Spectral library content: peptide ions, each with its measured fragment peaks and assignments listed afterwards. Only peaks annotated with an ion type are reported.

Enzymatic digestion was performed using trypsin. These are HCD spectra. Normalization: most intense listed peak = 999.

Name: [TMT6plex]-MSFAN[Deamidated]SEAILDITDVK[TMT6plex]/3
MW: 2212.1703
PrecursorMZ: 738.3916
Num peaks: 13
120.080 999 immonium F
230.169 727 cleaved tag
376.273 933 y(1)
475.341 267 y(2)
590.367 180 y(3)
595.307 141 b(3)
666.344 231 b(4)
691.414 331 y(4)
781.368 237 b(5)
868.403 123 b(6)
919.522 133 y(6)
997.442 248 b(7)
1068.479 347 b(8)
P(correct): 99%

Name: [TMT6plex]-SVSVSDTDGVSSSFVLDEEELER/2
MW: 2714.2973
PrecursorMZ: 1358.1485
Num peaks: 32
120.080 106 immonium F
175.118 727 y(1)
230.169 847 cleaved tag
259.091 116 EE internal
289.205 224 a(1)
304.160 126 y(2)
317.200 600 b(1)
388.273 314 a(2)
416.268 550 b(2)
417.243 244 y(3)
475.306 93 a(3)
485.289 160 b(3)-H2O
503.299 854 b(3)
546.282 138 y(4)
574.371 273 a(4)
602.366 299 b(4)
675.325 316 y(5)
689.397 180 b(5)
804.367 999 y(6)
804.425 691 b(6)
919.395 126 y(7)
1020.496 498 b(8)
1032.475 144 y(8)
1077.518 285 b(9)
1131.547 107 y(9)
1176.585 144 b(10)
1349.146 91 p-H2O++
1452.670 98 y(12)
1539.714 216 y(13)
1695.792 600 y(15)
1911.866 170 y(17)
2113.932 81 y(19)
P(correct): 99%

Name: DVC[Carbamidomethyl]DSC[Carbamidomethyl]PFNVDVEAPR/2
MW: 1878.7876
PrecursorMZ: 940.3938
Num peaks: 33
120.080 60 immonium F
133.042 442 immonium C(cam)
175.118 133 y(1)
187.106 338 a(2)
215.101 117 b(2)
217.132 73 PF-CO internal
230.058 71 SC[Carbamidomethyl]-H2O internal
245.127 56 PF internal
248.069 59 SC[Carbamidomethyl] internal
255.144 169 y(2)-NH3
272.170 211 y(2)
276.063 391 C[Carbamidomethyl]D internal
326.180 50 y(3)-NH3
343.207 284 y(3)
345.084 198 C[Carbamidomethyl]DS-H2O internal
359.169 135 PFN internal
363.095 215 C[Carbamidomethyl]DS internal
375.131 97 b(3)
458.237 60 PFNV internal
472.249 120 y(4)
490.158 51 b(4)
571.316 434 y(5)
573.263 109 PFNVD internal
686.342 259 y(6)
785.409 142 y(7)
882.424 42 y(8)-NH3
899.451 172 y(8)
1046.520 99 y(9)
1126.545 57 y(10)-NH3
1143.571 999 y(10)
1303.601 133 y(11)
1390.632 161 y(12)
1505.658 84 y(13)
P(correct): 99%

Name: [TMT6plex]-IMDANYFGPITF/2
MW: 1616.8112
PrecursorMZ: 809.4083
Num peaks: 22
120.080 474 immonium F
136.075 390 immonium Y
155.080 293 GP internal
166.085 131 y(1)
183.148 435 PI-CO internal
211.143 117 PI internal
215.138 68 IT internal
230.169 665 cleaved tag
267.132 149 y(2)
312.190 81 PIT internal
315.257 116 a(1)
343.252 175 b(1)
474.290 86 b(2)
589.317 451 b(3)
660.354 239 b(4)
746.401 187 a(5)
774.395 999 b(5)
909.462 338 a(6)
937.457 507 b(6)
1056.528 126 a(7)
1084.524 161 b(7)
1141.545 282 b(8)
P(correct): 99%

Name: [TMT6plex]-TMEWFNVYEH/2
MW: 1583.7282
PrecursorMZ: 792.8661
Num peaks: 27
110.070 676 immonium H
120.080 338 immonium F
136.075 296 immonium Y
156.075 999 y(1)
159.090 124 immonium W
186.122 32 NV-CO internal
214.117 21 NV internal
230.169 118 cleaved tag
262.117 82 FN internal
267.107 242 y(2)-H2O
285.118 81 y(2)
303.221 49 a(1)
331.216 125 b(1)
434.261 35 a(2)
448.177 41 y(3)
462.255 136 b(2)
563.302 136 a(3)
591.296 705 b(3)
749.379 198 a(4)
759.364 20 b(4)-H2O
777.374 632 b(4)
896.446 136 a(5)
924.441 390 b(5)
1010.488 144 a(6)
1038.483 622 b(6)
1109.555 68 a(7)
1137.551 91 b(7)
P(correct): 99%